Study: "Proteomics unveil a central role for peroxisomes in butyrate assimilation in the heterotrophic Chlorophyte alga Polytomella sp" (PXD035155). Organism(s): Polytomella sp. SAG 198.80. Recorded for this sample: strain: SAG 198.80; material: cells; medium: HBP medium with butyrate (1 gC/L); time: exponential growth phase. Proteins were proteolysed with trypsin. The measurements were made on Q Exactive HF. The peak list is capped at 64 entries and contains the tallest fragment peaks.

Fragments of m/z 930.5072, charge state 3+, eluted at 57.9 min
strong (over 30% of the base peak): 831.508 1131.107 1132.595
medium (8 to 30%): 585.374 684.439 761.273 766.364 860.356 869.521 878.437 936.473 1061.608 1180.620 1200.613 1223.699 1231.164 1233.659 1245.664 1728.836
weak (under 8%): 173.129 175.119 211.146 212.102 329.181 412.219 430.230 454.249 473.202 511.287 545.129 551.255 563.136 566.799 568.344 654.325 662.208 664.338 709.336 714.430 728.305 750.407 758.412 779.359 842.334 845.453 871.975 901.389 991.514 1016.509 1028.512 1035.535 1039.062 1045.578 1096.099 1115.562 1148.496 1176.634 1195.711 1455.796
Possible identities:
1) SLQTVALRPSGIFGEGDMVFVPTLVR [confident]
Elemental formula: C126H205N33O36S | Theoretical neutral mass: 2788.4946 Da | Precursor mass error: +1.9 ppm | Backbone bonds with an ion: 13 of 25 | Source protein: 3-beta hydroxysteroid dehydrogenase/isomerase domain-containing protein (PPAR00522_LOCUS17047, A0A7S0VJY4) | Residues: 162-187
Peaks accounted for:
175.119	y1 +R
585.374	y5
684.439	y6 +V
831.508	y7 +F
1061.608	y9 +MV
1176.634	y10 +D
1233.659	y11 +G
1039.062	y19^2+
1131.107	y21^2+ +AL
1231.164	y23^2+ +TV
329.181	b3 +SLQ
430.230	b4 +T
869.521	b8
1223.699	b12
568.344	y5-17
412.219	b4-18
511.287	b5-18
173.129	a2
1195.711	a12